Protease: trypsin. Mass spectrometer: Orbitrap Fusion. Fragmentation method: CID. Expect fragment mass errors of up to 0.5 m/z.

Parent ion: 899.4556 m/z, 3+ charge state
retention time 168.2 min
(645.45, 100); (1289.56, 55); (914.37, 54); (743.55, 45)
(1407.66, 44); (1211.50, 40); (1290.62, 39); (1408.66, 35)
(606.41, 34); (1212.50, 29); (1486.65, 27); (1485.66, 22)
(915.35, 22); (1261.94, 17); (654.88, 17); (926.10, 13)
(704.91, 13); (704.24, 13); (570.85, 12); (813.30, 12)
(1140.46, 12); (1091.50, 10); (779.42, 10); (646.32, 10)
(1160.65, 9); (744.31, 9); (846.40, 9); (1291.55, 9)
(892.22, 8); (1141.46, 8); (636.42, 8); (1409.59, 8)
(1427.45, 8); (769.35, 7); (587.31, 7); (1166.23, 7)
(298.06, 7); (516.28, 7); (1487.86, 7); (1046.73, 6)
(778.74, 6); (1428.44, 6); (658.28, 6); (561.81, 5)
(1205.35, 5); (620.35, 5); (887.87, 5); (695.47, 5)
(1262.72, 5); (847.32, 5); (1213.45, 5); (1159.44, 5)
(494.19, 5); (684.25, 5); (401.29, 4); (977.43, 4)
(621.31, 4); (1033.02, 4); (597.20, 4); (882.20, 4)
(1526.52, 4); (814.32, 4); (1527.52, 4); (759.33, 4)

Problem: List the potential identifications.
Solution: (tmt)-DPLEETPEAPVPTNMSTAADLLR, probability 0.99

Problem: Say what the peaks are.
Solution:
y3: 401.29
y4: 516.28
b8²⁺: 570.85
y5: 587.31
b9²⁺: 606.41
y12-H2O²⁺: 636.42
y12²⁺: 645.45
b10²⁺: 654.88
y6: 658.28
b4: 684.25
b11²⁺: 704.24
y14²⁺: 743.55
y7: 759.33
y15²⁺: 778.74
b5: 813.30
b5 iso1: 814.32
y8: 846.40
y8 iso1: 847.32
y17²⁺: 892.22
b6: 914.37
b6 iso1: 915.35
b15²⁺: 926.10
y9: 977.43
y10: 1091.50
b8: 1140.46
b8 iso1: 1141.46
b9: 1211.50
b9 iso1: 1212.50
b22²⁺: 1261.94
y12: 1289.56
y12 iso1: 1290.62
b11: 1407.66
b11 iso1: 1408.66
y14: 1485.66
b12-H2O: 1486.65

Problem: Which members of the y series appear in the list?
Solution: y3, y4, y5, y6, y7, y8, y9, y10, y12, y14, y15 and y17.

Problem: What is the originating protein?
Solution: Tensin-2 (TNS2, Q63HR2), residues 1249 to 1271.

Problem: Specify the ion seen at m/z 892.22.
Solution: m/z 892.22 corresponds to y17²⁺, i.e. the last 17 residues (PEAPVPTNMSTAADLLR), charge 2+.

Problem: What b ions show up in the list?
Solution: b4, b5, b6, b8, b9, b10, b11, b15 and b22.